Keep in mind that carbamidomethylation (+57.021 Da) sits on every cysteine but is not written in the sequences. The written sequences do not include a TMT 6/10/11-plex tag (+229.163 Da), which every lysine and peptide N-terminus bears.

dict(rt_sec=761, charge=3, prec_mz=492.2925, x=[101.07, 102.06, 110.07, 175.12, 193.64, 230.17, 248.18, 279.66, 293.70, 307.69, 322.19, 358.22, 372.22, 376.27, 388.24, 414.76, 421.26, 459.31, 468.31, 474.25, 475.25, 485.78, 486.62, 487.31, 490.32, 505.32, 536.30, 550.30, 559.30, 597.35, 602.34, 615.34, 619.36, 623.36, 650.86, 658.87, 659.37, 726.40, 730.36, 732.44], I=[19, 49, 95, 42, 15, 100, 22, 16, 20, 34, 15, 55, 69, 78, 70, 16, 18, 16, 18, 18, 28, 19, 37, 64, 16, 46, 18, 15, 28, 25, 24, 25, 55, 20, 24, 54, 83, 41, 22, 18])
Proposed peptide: RVEELNEK - firm, 99%
Molecular formula: C58[13C]8H113N15[15N]2O20; Theoretical neutral mass: 1473.8557 Da; Error: -0.0 ppm; Intensity explained: 49%; Cleavages seen: 6 of 7; Organism: Gallus gallus; Neutral mass: 1473.856 Da; Order not shown by the fragments: V2-E3
Interpreted peaks:
mz,ion
230.17,intact tag
376.27,y1
372.22,b4^2+
487.31,y2-H2O
619.36,y3
102.06,imm E
505.32,y2
726.40,b4-NH3
486.62,precursor-NH3^3+
307.69,b3^2+
597.35,b3-NH3
602.34,y3-NH3
485.78,b6^2+
468.31,b2-NH3
732.44,y4
550.30,b7^2+
193.64,b1^2+

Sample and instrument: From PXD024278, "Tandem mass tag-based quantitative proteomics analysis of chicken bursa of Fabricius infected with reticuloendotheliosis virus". Organism: Gallus gallus. The study examines how reticuloendotheliosis virus infection changes the proteome of the chicken bursa of Fabricius over time. Uninfected control chickens were compared with chickens 7, 14, 21 and 28 days after intraperitoneal infection, three chickens per group, using TMT labelling with all groups pooled in each multiplexed set. The sample: strain: specific-pathogen-free chicken; material: bursa of Fabricius; fraction: 5. Protein digestion was performed with trypsin. Fragmentation: HCD; instrument: Q Exactive Plus.